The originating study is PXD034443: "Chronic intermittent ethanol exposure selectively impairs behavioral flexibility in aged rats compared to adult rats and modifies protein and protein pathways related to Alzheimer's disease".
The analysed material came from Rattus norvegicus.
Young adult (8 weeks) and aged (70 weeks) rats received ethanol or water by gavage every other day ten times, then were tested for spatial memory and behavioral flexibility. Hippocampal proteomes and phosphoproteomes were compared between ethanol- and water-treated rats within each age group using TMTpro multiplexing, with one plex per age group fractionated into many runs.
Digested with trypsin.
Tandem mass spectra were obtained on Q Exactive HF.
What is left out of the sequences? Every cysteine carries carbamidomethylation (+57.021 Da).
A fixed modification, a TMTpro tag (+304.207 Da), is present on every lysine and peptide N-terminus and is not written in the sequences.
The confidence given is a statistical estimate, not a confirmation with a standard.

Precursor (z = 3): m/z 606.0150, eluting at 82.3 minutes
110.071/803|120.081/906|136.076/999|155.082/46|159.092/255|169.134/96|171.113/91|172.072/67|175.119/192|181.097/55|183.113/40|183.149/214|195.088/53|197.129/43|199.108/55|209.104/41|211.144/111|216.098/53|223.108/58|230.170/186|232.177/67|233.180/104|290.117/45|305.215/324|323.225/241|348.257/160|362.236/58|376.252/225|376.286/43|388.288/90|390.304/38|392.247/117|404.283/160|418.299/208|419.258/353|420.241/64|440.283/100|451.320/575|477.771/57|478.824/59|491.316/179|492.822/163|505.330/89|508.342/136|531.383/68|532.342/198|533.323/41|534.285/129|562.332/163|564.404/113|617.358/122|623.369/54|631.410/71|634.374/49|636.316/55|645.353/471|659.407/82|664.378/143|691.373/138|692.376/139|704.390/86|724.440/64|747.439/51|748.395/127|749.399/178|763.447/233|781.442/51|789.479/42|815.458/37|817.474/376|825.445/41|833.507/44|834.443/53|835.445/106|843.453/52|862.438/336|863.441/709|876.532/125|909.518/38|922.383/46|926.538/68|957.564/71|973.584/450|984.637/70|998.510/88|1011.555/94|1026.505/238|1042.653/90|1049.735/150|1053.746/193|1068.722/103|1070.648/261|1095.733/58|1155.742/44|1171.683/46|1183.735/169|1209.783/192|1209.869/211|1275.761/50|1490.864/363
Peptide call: GGPEPTPLVQTFLR (prob. 99%)
Modified residues: only the fixed ones; Chemical formula: C77[13C]7H135N19[15N]2O23; Monoisotopic mass: 1815.0215 Da; Share of listed intensity explained: 22%; Bond coverage: 8 of 13; From protein: Vitamin K-dependent gamma-carboxylase (Ggcx, O88496); Taxon: Rattus norvegicus; Neutral mass: 1815.023 Da
Marked peaks: 175.119 y1, 664.378 y5, 763.447 y6, 876.532 y7, 973.584 y8, 1171.683 y10, 362.236 b1, 419.258 b2, 645.353 b4, 843.453 b6, 825.445 b6-H2O, 617.358 a4, 815.458 a6, 120.081 imm(F), 305.215 whole tag